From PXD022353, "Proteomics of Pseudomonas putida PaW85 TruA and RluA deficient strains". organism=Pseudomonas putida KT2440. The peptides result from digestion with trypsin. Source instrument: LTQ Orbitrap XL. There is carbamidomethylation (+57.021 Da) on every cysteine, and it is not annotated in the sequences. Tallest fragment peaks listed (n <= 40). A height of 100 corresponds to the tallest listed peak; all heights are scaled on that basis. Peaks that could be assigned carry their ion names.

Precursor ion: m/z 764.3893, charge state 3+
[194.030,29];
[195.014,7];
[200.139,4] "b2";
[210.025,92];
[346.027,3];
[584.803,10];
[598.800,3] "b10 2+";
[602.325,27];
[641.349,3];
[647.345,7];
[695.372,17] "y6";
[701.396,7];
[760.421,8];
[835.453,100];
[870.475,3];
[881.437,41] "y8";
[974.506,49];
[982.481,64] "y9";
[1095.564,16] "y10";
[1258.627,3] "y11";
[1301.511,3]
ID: AKEGQDKIYYLTGESYAQVK (probable)
Modifications: none
Bonds covered: 6 of 19
Neutral mass: 2290.146 Da
Order not fixed by the main ion series: A1-K2, E3-Y9, G13-E14, S15-K20